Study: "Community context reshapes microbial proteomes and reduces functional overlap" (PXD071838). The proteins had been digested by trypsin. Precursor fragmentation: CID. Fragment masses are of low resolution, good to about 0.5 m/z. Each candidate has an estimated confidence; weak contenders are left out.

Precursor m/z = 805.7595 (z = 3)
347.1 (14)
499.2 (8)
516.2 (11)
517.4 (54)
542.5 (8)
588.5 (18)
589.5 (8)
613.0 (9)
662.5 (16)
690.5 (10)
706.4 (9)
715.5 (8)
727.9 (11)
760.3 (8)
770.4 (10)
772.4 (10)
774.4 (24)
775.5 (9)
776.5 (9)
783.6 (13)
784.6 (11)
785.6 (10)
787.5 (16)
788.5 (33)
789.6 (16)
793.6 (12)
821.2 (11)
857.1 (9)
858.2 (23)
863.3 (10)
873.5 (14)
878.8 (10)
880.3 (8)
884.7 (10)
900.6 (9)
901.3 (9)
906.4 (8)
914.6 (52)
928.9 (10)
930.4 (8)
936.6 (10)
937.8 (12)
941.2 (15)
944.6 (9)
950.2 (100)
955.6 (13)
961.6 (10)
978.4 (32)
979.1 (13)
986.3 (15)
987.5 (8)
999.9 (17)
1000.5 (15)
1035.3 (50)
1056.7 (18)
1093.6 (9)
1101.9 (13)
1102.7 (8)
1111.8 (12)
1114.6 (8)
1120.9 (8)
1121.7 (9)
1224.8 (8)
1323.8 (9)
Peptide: LVESLGGEVAGVLVMMELAGLN(+0.98)GR
Est. probability: 95%
Other contenders: n/a
Chemical formula: C104H179N27O34S2; Calculated mass: 2414.2549 Da; Cleavages seen: 13 of 23; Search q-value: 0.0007; Protein match: Adenine phosphoribosyltransferase (apt, A0A1M5YV89); Taxon: Butyrivibrio fibrisolvens
Identified fragments: {"347.1": "y3", "517.4": "y5", "542.5": "b5", "588.5": "y6", "589.5": "y6 13C", "613.0": "b13²⁺", "662.5": "b14²⁺", "727.9": "b15²⁺", "793.6": "b16²⁺", "858.2": "b17²⁺", "884.7": "b9", "914.6": "b18²⁺", "937.8": "y19²⁺", "941.2": "b19-H2O²⁺", "944.6": "y9-NH3", "950.2": "b19²⁺", "955.6": "b10", "961.6": "y9", "978.4": "b20²⁺", "1035.3": "b21²⁺", "1111.8": "b12", "1224.8": "b13", "1323.8": "b14"}